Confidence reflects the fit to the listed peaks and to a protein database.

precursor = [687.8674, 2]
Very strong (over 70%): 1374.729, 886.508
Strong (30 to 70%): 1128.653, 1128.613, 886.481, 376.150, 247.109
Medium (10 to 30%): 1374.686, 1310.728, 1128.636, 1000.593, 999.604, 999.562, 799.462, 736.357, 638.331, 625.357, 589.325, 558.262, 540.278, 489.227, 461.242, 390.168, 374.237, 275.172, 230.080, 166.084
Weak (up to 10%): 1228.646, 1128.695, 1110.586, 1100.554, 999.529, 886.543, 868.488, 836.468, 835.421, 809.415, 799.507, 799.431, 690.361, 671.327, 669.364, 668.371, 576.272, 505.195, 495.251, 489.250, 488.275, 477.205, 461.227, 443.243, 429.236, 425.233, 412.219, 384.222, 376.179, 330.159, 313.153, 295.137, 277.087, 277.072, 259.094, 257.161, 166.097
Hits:
1. VM(ox)EISLPTNVQK [0.99]
Precursor mass error: -1.6 ppm; Share of listed intensity explained: 55%; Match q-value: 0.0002; Source protein: non-specific serine/threonine protein kinase (D915_006992, A0A4E0R5J1); Taxon: Fasciola hepatica; Precursor neutral mass: 1373.720 Da; Residues the ladder does not order: L6-P7
Identified fragments: b2+ at 247.109; y2-H2O+ at 257.161; y2+ at 275.172; y3+ at 374.237; b3+ at 376.150; internal M(ox)EI at 390.168; internal PTNV at 412.219; b4-CH4SO+ at 425.233; a4+ at 461.242; y4+ at 488.275; b4+ at 489.227; internal PTNVQ at 540.278; b5-H2O+ at 558.262; b5+ at 576.272; y5+ at 589.325; y11++ at 638.331; y6-H2O+ at 668.371; y6-NH3+ at 669.364; b6-H2O+ at 671.327; y7+ at 799.462; y8-H2O+ at 868.488; y8+ at 886.508; y9+ at 999.562; b10+ at 1100.554; y10-H2O+ at 1110.586; y10+ at 1128.636; b11+ at 1228.646; parent+ at 1374.729

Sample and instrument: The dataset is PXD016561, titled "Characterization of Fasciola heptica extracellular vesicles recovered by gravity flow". The sample was prepared from Fasciola hepatica. Sample conditions: material: extracellular vesicles from excretory-secretory products; time: adult stage, 5 h culture; extract: gravity flow dialysis isolation. Digestion of the proteins employed trypsin.